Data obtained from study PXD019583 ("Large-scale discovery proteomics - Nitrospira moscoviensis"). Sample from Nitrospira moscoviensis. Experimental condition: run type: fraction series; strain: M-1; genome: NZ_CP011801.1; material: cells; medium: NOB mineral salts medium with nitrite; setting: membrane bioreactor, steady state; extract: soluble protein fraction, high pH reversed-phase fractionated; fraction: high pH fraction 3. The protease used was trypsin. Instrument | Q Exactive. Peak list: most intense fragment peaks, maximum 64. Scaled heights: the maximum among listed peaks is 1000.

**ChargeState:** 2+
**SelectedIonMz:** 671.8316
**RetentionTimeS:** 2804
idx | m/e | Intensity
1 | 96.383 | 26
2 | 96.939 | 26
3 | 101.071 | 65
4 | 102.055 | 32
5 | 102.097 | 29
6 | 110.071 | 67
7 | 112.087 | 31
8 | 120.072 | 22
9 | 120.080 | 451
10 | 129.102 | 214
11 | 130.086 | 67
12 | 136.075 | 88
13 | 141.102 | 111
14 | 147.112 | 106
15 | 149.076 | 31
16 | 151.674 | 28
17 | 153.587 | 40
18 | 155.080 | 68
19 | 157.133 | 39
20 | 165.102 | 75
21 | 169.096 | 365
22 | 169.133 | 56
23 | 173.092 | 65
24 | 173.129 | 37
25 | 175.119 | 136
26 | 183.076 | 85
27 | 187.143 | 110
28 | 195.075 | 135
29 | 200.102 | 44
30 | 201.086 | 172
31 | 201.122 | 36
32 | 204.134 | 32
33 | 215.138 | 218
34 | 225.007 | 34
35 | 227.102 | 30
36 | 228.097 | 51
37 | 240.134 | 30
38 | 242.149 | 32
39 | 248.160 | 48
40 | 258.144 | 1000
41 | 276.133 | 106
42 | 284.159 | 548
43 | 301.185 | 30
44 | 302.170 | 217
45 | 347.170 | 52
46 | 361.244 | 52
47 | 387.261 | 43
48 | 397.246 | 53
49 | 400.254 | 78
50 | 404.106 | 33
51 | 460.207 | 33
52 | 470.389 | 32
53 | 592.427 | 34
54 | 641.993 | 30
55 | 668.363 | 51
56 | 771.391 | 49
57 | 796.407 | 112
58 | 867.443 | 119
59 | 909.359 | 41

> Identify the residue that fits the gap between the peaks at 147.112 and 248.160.
The spacing comes out at 101.048. That corresponds to threonine (T), residue mass 101.048.

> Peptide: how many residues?
Its length is 13 residues.

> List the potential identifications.
EAFQAGASGYLTK (confidence 0.99)

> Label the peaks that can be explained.
imm. F at 120.08, y1-18 at 129.10, b2 at 201.09, y1 at 147.11, imm. Y at 136.08, b2-18 at 183.08, y1-17 at 130.09, imm. Q at 101.07, a2 at 173.09, y3 at 361.24, int(AFQ) at 347.17, y6 at 668.36, y2 at 248.16, int(AGA) at 200.10, a1 at 102.06